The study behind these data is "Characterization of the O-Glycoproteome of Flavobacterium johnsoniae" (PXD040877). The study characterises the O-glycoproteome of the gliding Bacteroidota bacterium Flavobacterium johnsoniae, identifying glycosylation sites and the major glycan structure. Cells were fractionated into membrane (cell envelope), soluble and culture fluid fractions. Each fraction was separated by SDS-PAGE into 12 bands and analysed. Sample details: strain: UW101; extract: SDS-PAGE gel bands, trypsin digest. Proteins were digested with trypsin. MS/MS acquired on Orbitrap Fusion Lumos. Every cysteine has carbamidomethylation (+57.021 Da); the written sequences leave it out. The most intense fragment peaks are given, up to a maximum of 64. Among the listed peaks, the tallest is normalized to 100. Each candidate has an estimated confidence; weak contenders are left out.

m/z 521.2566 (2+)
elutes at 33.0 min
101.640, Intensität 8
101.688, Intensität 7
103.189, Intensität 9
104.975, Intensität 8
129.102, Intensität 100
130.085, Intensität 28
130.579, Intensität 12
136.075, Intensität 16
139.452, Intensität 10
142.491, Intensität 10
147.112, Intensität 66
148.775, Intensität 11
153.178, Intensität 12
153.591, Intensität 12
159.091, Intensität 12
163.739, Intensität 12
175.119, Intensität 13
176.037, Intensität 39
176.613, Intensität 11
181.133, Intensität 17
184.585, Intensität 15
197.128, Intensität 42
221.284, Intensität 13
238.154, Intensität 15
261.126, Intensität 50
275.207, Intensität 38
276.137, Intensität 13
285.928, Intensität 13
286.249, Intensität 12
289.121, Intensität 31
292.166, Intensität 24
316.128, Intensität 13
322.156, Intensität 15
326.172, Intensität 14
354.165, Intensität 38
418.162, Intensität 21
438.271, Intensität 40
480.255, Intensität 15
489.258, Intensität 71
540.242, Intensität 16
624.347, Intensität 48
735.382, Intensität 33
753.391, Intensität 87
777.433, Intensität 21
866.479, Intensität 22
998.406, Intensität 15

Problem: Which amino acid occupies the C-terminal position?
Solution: Lysine, K.

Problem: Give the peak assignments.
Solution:
y1-H2O 129.102
y1-NH3 130.085
immonium Y 136.075
y1 147.112
immonium W 159.091
b1 176.037
a2 261.126
y2 275.207
b2 289.121
internal YK 292.166
internal EW 316.128
b3-CH4SO 354.165
b3 418.162
y3 438.271
parent-CH4SO²⁺ 489.258
b4-CH4SO 540.242
y4 624.347
y5-H2O 735.382
y5 753.391
y6 866.479

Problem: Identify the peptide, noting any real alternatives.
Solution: (fo)-M(ox)IEWYKK
Conf.: high, 90%

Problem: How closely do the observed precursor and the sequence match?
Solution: Computed m/z 521.2573, giving -1.4 ppm error.

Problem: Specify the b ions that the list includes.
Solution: b1, b2 and b3.

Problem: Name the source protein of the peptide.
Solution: DUF805 domain-containing protein (Fjoh_0838, A5FLN8), residues 1 to 7.